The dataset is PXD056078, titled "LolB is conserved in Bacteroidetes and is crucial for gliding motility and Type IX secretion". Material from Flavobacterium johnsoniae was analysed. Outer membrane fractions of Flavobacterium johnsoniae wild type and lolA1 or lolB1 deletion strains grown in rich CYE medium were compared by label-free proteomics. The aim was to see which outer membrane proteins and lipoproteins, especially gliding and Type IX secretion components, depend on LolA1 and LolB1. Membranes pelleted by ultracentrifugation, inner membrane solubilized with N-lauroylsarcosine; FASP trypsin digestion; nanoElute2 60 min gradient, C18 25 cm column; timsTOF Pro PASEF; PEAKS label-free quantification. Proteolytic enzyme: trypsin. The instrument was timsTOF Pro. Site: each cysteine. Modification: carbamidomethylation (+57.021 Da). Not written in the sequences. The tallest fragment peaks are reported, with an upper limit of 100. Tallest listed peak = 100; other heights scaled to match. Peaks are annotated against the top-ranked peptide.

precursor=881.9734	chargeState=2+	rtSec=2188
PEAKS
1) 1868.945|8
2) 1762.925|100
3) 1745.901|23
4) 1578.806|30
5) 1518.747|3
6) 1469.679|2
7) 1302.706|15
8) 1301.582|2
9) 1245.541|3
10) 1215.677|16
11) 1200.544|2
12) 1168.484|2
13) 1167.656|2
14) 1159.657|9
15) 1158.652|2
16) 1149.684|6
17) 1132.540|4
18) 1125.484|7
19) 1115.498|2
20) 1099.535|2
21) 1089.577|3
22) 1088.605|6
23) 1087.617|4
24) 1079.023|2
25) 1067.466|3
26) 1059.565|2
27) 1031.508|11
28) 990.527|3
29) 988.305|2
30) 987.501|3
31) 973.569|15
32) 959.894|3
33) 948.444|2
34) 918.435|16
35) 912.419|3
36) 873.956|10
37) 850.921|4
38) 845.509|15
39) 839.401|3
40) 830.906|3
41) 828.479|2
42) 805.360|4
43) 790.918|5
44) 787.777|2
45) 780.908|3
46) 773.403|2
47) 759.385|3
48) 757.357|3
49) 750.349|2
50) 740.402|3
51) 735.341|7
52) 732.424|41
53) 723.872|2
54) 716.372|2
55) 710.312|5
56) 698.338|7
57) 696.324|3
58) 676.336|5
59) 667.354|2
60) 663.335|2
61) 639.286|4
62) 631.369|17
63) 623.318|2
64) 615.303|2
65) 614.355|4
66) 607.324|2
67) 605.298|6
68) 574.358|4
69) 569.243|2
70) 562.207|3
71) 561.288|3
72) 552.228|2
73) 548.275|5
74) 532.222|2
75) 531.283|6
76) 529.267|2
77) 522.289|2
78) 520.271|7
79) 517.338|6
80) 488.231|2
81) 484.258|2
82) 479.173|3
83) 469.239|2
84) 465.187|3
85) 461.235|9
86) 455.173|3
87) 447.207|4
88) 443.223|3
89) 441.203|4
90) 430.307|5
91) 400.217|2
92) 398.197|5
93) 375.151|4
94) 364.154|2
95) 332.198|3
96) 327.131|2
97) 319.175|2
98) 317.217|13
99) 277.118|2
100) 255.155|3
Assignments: 317.217 (y3 +AVK), 430.307 (y4 +I), 517.338 (y5 +S), 574.358 (y6 +G), 631.369 (y7 +G), 732.424 (y8 +T), 845.509 (y9 +I), 973.569 (y10 +Q), 1087.617 (y11 +N), 1158.652 (y12 +A), 1215.677 (y13 +G), 1302.706 (y14 +S), 716.372 (y15++ +E), 1578.806 (y16 +F), 332.198 (b3 +IAF), 461.235 (b4 +E), 548.275 (b5 +S), 605.298 (b6 +G), 676.336 (b7 +A), 918.435 (b9 +NQ), 1031.508 (b10 +I), 614.355 (y7-NH3), 828.479 (y9-NH3), 780.908 (y16-H2O++), 443.223 (b4-H2O), 277.118 (internal FE), 364.154 (internal FES)
Best candidate: IAFESGANQITGGSIAVK
Match probability: 0.99
Alternatives: none
PTMs: none
Elemental formula: C77H127N21O26
Precursor mass error: +3.5 ppm
Bond coverage: 14 of 17
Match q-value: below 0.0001
Residues whose order the peaks leave open: I1-A2, A16-K18